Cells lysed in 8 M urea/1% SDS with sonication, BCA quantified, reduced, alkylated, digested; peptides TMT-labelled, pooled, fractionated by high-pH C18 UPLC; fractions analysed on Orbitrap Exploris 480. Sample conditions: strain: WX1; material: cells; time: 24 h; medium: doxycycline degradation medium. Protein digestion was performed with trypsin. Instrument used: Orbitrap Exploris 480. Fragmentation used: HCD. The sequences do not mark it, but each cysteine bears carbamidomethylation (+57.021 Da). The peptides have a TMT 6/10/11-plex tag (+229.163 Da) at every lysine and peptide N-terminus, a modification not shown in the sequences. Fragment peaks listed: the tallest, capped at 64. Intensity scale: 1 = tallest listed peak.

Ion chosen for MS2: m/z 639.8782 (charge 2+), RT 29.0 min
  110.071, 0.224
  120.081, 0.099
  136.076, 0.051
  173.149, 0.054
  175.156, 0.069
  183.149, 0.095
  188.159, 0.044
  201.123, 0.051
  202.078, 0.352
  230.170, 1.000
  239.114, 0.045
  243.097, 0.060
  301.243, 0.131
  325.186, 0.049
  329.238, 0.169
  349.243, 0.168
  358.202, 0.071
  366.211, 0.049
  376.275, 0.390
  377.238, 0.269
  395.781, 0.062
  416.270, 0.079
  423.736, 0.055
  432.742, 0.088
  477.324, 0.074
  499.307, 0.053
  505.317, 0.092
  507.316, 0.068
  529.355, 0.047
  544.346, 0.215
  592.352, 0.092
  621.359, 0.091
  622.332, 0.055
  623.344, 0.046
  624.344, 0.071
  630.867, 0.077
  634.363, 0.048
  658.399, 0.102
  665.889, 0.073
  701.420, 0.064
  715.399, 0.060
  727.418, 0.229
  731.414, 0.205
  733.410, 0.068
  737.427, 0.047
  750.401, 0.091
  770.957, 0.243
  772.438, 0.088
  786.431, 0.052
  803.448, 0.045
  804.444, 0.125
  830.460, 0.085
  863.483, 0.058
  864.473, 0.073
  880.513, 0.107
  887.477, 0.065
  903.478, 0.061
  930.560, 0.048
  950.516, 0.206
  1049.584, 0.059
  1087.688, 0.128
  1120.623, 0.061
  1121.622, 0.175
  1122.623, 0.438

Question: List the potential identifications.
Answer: VSLENMK
Probability correct: 0.99
Runners-up: nothing close

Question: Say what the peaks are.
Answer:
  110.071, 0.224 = unknown
  120.081, 0.099 = unknown
  136.076, 0.051 = unknown
  173.149, 0.054 = unknown
  175.156, 0.069 = unknown
  183.149, 0.095 = unknown
  188.159, 0.044 = unknown
  201.123, 0.051 = unknown
  202.078, 0.352 = unknown
  230.170, 1.000 = intact tag
  239.114, 0.045 = unknown
  243.097, 0.060 = unknown
  301.243, 0.131 = a1
  325.186, 0.049 = unknown
  329.238, 0.169 = b1
  349.243, 0.168 = unknown
  358.202, 0.071 = unknown
  366.211, 0.049 = unknown
  376.275, 0.390 = y1
  377.238, 0.269 = unknown
  395.781, 0.062 = unknown
  416.270, 0.079 = b2
  423.736, 0.055 = y5-NH3^2
  432.742, 0.088 = unknown
  477.324, 0.074 = unknown
  499.307, 0.053 = unknown
  505.317, 0.092 = unknown
  507.316, 0.068 = y2
  529.355, 0.047 = b3
  544.346, 0.215 = unknown
  592.352, 0.092 = unknown
  621.359, 0.091 = y3
  622.332, 0.055 = unknown
  623.344, 0.046 = unknown
  624.344, 0.071 = unknown
  630.867, 0.077 = precursor-H2O^2
  634.363, 0.048 = unknown
  658.399, 0.102 = b4
  665.889, 0.073 = unknown
  701.420, 0.064 = unknown
  715.399, 0.060 = unknown
  727.418, 0.229 = unknown
  731.414, 0.205 = unknown
  733.410, 0.068 = unknown
  737.427, 0.047 = unknown
  750.401, 0.091 = y4
  770.957, 0.243 = unknown
  772.438, 0.088 = b5
  786.431, 0.052 = unknown
  803.448, 0.045 = unknown
  804.444, 0.125 = unknown
  830.460, 0.085 = unknown
  863.483, 0.058 = y5
  864.473, 0.073 = unknown
  880.513, 0.107 = unknown
  887.477, 0.065 = unknown
  903.478, 0.061 = b6
  930.560, 0.048 = unknown
  950.516, 0.206 = y6
  1049.584, 0.059 = unknown
  1087.688, 0.128 = unknown
  1120.623, 0.061 = unknown
  1121.622, 0.175 = unknown
  1122.623, 0.438 = unknown

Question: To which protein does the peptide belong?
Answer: Tryptophanase (EG352_14245, A0A3G5YXF0, Chryseobacterium indologenes), residues 193 to 199 (shared; other genes: 2).